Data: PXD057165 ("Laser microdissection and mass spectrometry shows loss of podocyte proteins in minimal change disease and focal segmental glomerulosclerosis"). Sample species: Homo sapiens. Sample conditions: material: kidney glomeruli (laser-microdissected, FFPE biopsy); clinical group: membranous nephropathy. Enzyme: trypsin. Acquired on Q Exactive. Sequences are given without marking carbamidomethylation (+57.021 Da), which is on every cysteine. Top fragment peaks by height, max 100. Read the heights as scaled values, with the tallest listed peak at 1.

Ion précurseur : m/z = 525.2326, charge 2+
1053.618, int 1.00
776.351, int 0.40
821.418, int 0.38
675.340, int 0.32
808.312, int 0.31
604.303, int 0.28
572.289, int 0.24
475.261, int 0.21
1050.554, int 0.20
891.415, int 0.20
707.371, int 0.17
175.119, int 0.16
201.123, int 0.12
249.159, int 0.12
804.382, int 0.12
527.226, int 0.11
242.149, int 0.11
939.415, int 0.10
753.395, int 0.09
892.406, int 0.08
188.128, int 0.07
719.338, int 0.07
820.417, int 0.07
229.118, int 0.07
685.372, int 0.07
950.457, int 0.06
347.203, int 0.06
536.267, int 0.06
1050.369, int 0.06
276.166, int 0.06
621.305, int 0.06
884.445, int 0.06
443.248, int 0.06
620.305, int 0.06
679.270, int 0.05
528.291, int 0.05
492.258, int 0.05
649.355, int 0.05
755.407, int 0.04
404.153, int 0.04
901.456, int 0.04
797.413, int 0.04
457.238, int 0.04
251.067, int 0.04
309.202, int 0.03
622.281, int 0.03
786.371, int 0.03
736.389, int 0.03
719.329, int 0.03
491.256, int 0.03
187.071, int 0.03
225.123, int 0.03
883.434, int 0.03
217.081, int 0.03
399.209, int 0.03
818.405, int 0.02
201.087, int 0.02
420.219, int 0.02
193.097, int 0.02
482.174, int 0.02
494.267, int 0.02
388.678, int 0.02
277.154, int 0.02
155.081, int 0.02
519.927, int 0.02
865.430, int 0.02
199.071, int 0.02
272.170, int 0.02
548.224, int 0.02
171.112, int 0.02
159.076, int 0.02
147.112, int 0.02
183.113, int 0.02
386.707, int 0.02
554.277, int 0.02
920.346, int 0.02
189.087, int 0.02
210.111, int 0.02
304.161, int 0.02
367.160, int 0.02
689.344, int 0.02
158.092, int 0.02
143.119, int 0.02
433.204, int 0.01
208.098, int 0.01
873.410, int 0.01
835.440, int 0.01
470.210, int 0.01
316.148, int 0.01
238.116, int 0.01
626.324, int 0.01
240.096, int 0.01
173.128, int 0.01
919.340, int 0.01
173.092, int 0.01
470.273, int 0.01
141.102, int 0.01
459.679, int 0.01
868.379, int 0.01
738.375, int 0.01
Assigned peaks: 175.119 y1 +R, 304.161 y2 +E, 433.204 y3 +E, 548.224 y4 +D, 679.270 y5 +M, 808.312 y6 +E, 242.149 b2 +LQ, 158.092 y1-NH3, 919.340 y7-NH3, 459.679 y7-H2O++, 225.123 b2-NH3
Candidate: LQEMDEER
Confidence: 0.90
Mods: none | Formula: C41H68N12O18S | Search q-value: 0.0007 | Organism: Homo sapiens | Observed mass: 1048.451 Da | Order not fixed by the main ion series: L1-Q2